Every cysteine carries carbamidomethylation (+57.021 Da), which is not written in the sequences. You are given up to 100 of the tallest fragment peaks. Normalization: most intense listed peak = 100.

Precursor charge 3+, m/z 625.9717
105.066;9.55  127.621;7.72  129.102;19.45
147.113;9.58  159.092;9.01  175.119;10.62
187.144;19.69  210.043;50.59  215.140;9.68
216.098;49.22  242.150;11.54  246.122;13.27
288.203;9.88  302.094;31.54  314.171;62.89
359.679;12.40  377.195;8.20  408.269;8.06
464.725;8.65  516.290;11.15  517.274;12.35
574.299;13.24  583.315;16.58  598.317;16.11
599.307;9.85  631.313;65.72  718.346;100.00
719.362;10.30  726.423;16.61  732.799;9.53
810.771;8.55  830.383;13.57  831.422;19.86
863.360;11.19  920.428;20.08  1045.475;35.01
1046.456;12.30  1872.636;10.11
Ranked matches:
1. SQSEKELAGDLSGGNQQK (prob. 0.90)
PTMs: none
Error: -2.0 ppm
Intensity explained: 54%
Cleavages seen: 7 of 17
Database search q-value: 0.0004
Taxon: Liquorilactobacillus hordei
Peak labels: 147.113 -> y1, 517.274 -> y4, 574.299 -> y5, 631.313 -> y6, 718.346 -> y7, 359.679 -> y7++, 831.422 -> y8, 216.098 -> b2, 1045.475 -> b10, 129.102 -> y1-H2O, 464.725 -> y9-H2O++, 242.150 -> internal-LAG, 314.171 -> internal-ELA

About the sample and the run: Conditions of this sample: organism: Liquorilactobacillus hordei; strain: TMW 1.1822; material: whole culture cells; treatment: none (single culture); time: 10 hour; medium: water kefir medium. The peptides come from proteins digested with trypsin. The measurements used Q Exactive HF as the mass spectrometer and HCD for fragmentation.